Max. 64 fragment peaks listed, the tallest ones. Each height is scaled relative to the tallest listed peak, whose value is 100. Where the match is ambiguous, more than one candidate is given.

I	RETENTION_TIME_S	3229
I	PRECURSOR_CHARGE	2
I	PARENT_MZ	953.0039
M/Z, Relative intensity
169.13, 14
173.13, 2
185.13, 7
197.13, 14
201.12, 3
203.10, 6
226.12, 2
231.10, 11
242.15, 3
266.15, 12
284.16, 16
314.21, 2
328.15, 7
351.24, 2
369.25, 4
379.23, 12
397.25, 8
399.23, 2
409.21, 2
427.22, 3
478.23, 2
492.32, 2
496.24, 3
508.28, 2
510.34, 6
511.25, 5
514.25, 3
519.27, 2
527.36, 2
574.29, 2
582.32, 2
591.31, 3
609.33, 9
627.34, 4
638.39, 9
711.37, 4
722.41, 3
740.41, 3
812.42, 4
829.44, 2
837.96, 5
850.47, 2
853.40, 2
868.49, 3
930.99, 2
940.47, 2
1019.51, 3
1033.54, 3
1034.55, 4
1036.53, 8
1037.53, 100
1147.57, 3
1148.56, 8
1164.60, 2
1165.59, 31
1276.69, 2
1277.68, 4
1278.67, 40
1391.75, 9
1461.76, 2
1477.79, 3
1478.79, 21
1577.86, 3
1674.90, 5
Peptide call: TEPVSILQPQTTVNPDR(+10.01)
Estimated confidence: 0.99
Mods: a heavy SILAC label on R17
Molecular formula: C75[13C]6H135N19[15N]4O29
Mass error: +2.8 ppm
Bonds covered: 12 of 16
Protein: RNA-binding protein Nova-1 (NOVA1, P51513)
Taxon: Homo sapiens
Fragment ions: {"y1+": 185.13, "y4+": 511.25, "y6+": 711.37, "y7+": 812.42, "y8+": 940.47, "y9+": 1037.53, "y9++": 519.27, "y10+": 1165.59, "y11+": 1278.67, "y12+": 1391.75, "y13+": 1478.79, "y14+": 1577.86, "y15+": 1674.90, "y15++": 837.96, "b2+": 231.10, "b3+": 328.15, "b4+": 427.22, "b5+": 514.25, "b6+": 627.34, "b7+": 740.41, "b8+": 868.49, "y9-H2O+": 1019.51, "y10-H2O+": 1147.57, "y10-NH3+": 1148.56, "y10-H2O++": 574.29, "y13-NH3+": 1461.76, "y15-NH3++": 829.44, "b4-H2O+": 409.21, "b5-H2O+": 496.24, "b6-H2O+": 609.33, "b7-H2O+": 722.41, "b8-H2O+": 850.47, "b12-H2O+": 1277.68, "a2+": 203.10, "internal PV-CO": 169.13, "internal SI-CO": 173.13, "internal PV": 197.13, "internal SI": 201.12, "internal QP": 226.12, "internal LQ": 242.15, "internal PVS-H2O": 266.15, "internal PVS": 284.16, "internal SIL": 314.21, "internal PVSI": 397.25, "internal PVSILQ": 638.39}

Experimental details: The sample under study is from Homo sapiens. Recorded for this sample: strain: HAP1; material: cells; dose: 5 µM; time: 4 hours; extract: diGly (ubiquitin remnant) peptide enrichment. The digest was prepared with trypsin. Acquisition details: instrument Q Exactive Plus, fragmentation HCD.